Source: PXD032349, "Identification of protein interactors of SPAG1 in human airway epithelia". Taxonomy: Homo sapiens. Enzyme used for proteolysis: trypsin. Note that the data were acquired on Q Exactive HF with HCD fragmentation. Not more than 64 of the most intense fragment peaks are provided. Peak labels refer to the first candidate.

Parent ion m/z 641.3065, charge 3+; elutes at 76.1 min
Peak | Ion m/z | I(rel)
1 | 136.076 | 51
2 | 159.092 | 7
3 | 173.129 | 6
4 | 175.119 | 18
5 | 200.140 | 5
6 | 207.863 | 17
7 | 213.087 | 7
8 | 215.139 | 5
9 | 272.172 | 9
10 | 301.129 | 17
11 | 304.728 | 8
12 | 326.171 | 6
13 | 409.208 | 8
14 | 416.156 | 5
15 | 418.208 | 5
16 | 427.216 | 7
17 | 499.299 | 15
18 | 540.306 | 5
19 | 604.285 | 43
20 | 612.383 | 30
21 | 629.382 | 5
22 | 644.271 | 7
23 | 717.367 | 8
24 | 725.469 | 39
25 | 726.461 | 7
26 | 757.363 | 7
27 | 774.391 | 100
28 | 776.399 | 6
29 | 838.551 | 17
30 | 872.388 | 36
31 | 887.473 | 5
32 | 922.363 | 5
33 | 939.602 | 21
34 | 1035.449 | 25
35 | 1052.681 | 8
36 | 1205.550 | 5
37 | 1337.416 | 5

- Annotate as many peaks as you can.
  175.119: y1 +R
418.208: y3 +NE
604.285: y4 +W
717.367: y5 +I
774.391: y6 +G
887.473: y7 +I
301.129: b2 +YH
416.156: b3 +D
644.271: b5 +LD
757.363: b6 +I
872.388: b7 +D
1035.449: b8 +Y
1205.550: b10 +IG
136.076: Imm-Y
159.092: Imm-W

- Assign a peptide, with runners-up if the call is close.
  1) YHDLDIDYIGIWNER, almost certain
Probable second peptide in the scan: ETLTLLIQVPR, charge 2, m/z 641.89; its peaks: y2 272.172, y4 499.299, y5 612.383, y6 725.469, y7 838.551, y8 939.602, y9 1052.681